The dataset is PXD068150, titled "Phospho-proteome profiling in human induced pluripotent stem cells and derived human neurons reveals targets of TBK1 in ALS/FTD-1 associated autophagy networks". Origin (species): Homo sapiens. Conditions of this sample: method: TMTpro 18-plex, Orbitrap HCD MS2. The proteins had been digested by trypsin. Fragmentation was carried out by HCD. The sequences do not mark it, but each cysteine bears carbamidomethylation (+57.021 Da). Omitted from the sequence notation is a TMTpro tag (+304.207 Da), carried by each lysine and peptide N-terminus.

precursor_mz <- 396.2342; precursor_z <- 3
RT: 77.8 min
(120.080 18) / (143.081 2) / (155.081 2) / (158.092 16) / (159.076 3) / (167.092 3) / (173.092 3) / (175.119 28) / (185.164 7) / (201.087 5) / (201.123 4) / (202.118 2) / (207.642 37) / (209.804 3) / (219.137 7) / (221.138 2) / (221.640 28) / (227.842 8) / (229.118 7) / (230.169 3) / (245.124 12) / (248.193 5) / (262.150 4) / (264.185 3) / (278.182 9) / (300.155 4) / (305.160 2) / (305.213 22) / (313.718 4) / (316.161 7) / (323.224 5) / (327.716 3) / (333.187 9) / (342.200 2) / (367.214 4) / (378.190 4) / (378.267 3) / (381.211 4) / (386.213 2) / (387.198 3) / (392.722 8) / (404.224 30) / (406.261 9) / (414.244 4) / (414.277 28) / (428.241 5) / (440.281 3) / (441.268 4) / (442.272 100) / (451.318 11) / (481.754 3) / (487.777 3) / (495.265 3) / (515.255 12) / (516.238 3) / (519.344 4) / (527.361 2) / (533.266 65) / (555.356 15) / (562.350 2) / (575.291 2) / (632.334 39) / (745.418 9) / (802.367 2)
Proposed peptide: HLVEAASR (confident)
Formula: C45[13C]7H88N14[15N]2O15; Calculated mass: 1185.6791 Da; Intensity explained: 71%; Backbone bonds with an ion: 7 of 7; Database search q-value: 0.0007; Organism: Homo sapiens; Observed mass: 1185.681 Da; Residues whose order the peaks leave open: none
Fragment assignments:
| m/z | ion |
|---|---|
| 442.27 | b1 |
| 533.27 | y5 |
| 632.33 | y6 |
| 404.22 | y4 |
| 221.64 | b1^2+ |
| 175.12 | y1 |
| 414.28 | a1 |
| 305.21 | tag ion |
| 158.09 | y1-NH3 |
| 555.36 | b2 |
| 515.26 | y5-H2O |
| 245.12 | y2-NH3 |
| 278.18 | b2^2+ |
| 745.42 | y7 |
| 333.19 | y3 |
| 316.16 | y3-NH3 |
| 229.12 | internal-VE |
| 201.09 | internal-EA |
| 300.16 | internal-VEA |
| 201.12 | internal-VE-CO |
| 262.15 | y2 |
| 159.08 | internal-AS |
| 516.24 | y5-NH3 |
| 173.09 | internal-EA-CO |
| 327.72 | b3^2+ |
| 387.20 | y4-NH3 |
| 342.20 | internal-LVE |
| 386.21 | y4-H2O |
| 527.36 | a2 |
| 143.08 | internal-AA |